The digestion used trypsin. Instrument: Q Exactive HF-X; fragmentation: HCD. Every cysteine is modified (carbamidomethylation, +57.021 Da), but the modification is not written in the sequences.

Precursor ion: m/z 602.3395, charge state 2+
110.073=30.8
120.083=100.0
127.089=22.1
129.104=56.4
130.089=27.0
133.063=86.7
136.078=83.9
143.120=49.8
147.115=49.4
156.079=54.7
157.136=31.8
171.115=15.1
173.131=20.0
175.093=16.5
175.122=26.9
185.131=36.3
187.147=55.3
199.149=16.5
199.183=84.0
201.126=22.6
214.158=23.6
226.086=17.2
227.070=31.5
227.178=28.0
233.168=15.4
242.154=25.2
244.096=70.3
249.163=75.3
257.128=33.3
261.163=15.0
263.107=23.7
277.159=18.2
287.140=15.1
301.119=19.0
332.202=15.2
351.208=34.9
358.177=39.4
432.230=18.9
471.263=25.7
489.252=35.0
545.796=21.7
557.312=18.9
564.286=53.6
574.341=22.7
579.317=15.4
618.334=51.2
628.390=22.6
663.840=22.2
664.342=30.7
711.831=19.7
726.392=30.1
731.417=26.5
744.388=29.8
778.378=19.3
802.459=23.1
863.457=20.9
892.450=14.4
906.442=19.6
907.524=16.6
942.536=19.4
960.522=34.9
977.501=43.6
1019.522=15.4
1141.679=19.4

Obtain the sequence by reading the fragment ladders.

The neutral mass is 1202.664 Da for the 2+ precursor at m/z 602.3395.

For the y series, read from the C-terminus and start from water plus a proton (19.018):
y1 147.115: +128.097 = K
y3 351.208: +204.093 = tentatively F + G, order unknown
y5 579.317: +228.109 = tentatively D + L/I, or E + V, or M + P, order unknown
y6 726.392: +147.075 = F
y7 863.457: +137.065 = H
y8 977.501: +114.044 = N
Gap between the last y ion and the whole peptide (MH+): 226.17 = a gap consistent with L/I + L/I

That gives {226.17}NHF{228.109}{204.093}K; these steps do not settle the rest.

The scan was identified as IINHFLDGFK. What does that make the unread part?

226.17 Da is II, whose residues add up to 226.168.
228.109 Da is LD, whose residues add up to 228.111.
204.093 Da is GF, whose residues add up to 204.090.
Calculated mass 1202.645 Da; observed 1202.664 Da.

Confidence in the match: 0.99
Assigned peaks:
- 110.073: immonium H
- 120.083: immonium F
- 129.104: y(1)-H2O
- 130.089: y(1)-NH3
- 147.115: y(1)
- 199.183: a(2)
- 227.178: b(2)
- 277.159: y(2)-NH3
- 351.208: y(3)
- 432.230: y(7)++
- 489.252: y(8)++
- 545.796: y(9)++
- 579.317: y(5)
- 726.392: y(6)
- 863.457: y(7)
- 977.501: y(8)